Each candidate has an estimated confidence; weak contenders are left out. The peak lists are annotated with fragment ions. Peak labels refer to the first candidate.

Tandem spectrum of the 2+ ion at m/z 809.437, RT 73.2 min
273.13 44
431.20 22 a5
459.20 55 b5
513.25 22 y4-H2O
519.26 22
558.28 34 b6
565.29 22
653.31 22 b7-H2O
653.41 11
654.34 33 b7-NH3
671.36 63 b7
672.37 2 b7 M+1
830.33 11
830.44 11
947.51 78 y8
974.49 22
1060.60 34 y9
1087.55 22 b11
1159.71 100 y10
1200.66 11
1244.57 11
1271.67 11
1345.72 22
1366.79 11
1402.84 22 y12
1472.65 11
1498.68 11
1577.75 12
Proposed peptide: SGASRVLISTDVWAR
How sure: 0.90
Theoretical neutral mass: 1616.8635 Da
Explained intensity: 67%
Cleavages seen: 5 of 14
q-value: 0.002
Residues the ladder does not order: S1-A3, S4-R5, I8-D11, V12-R15

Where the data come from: Proteins were digested with trypsin. Fragment m/z values are accurate only to about 0.5.